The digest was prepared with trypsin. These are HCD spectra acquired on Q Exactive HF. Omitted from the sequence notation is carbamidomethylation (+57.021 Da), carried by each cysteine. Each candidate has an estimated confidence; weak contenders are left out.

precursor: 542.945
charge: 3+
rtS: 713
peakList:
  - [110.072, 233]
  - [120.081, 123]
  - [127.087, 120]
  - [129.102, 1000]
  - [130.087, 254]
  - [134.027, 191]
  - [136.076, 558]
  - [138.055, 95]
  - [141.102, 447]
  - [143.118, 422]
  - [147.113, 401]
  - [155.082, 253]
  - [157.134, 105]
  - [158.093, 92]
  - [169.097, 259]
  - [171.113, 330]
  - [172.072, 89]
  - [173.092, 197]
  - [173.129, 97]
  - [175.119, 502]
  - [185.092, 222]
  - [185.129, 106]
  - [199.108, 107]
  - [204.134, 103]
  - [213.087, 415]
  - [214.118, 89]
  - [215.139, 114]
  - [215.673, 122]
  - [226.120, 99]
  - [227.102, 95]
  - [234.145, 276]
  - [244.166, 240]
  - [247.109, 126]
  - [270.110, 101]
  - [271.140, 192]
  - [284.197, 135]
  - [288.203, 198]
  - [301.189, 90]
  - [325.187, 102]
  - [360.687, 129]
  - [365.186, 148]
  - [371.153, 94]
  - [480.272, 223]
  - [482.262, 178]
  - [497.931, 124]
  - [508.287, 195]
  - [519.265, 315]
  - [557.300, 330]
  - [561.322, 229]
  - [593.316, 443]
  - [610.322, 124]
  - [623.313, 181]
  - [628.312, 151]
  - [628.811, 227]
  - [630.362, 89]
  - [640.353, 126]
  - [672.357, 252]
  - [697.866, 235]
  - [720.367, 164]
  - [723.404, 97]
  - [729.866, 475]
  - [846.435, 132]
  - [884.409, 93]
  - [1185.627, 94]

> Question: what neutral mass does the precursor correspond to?
1625.813 Da. Working: subtract the proton mass 1.00728 from the m/z, then multiply by 3.

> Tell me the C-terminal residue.
Lysine, written K.

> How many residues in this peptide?
Residue count: 15.

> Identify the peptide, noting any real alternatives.
APDGTPEIRPLDM(ox)AK (prob. 0.99)

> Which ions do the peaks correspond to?
129.102	y1-H2O+
729.866	y13++
141.102	a2+
593.316	y10++
147.113	y1+
519.265	y14+++
169.097	b2+
130.087	y1-NH3+
672.357	y12++
697.866	y13-CH4SO++
561.322	y10-CH4SO++
480.272	y8++
623.313	b12-NH3++
365.186	y3+
640.353	y12-CH4SO++
270.110	internal-PDG
1185.627	y10+
301.189	y3-CH4SO+